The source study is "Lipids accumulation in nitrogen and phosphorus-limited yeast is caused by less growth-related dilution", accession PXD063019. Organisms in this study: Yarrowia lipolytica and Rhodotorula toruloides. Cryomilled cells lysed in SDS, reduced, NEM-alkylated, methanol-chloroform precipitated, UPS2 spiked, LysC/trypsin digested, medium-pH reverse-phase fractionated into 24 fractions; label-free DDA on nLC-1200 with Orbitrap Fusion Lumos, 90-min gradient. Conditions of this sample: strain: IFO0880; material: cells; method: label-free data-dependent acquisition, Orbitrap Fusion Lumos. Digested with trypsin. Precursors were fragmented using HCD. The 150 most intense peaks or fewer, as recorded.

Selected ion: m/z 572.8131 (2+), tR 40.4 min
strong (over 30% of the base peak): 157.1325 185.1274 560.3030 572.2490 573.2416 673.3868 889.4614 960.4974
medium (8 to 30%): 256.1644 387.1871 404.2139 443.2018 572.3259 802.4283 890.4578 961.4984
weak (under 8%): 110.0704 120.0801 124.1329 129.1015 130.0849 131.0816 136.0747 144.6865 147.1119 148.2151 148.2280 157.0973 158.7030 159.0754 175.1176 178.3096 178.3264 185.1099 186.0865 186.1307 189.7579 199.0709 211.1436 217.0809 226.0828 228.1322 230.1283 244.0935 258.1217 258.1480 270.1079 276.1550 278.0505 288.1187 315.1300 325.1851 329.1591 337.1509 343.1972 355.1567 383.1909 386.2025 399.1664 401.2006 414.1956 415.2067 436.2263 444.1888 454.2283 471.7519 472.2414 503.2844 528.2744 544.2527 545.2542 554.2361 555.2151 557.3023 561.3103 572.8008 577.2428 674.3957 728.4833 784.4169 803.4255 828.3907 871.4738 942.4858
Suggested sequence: ALASELGVQEK (almost certain)
Modified residues: none
Calculated monoisotopic mass: 1143.6136 Da
Explained intensity: 72%
Cleavages seen: 9 of 10
Taxon: Rhodotorula toruloides
Stretches of unproven order: A1-L2
Fragment annotation: 129.1015 -> y1-H2O, 130.0849 -> y1-NH3, 131.0816 -> int. AS-CO, 147.1119 -> y1, 157.0973 -> int. GV, 157.1325 -> a2, 159.0754 -> int. AS, 185.1274 -> b2, 186.1307 -> b2 13C, 199.0709 -> int. SE-H2O, 217.0809 -> int. SE, 228.1322 -> int. VQ, 256.1644 -> b3, 270.1079 -> int. ASE-H2O, 276.1550 -> y2, 288.1187 -> int. ASE, 325.1851 -> b4-H2O, 343.1972 -> b4, 386.2025 -> y3-H2O, 387.1871 -> y3-NH3, 401.2006 -> int. LASE, 404.2139 -> y3, 414.1956 -> int. GVQE, 436.2263 -> y8-H2O²⁺, 454.2283 -> b5-H2O, 471.7519 -> y9-H2O²⁺, 472.2414 -> b5, 503.2844 -> y4, 560.3030 -> y5, 561.3103 -> y5 13C, 673.3868 -> y6, 674.3957 -> y6 13C, 784.4169 -> y7-H2O, 802.4283 -> y7, 803.4255 -> y7 13C, 889.4614 -> y8, 890.4578 -> y8 13C, 942.4858 -> y9-H2O, 960.4974 -> y9, 961.4984 -> y9 13C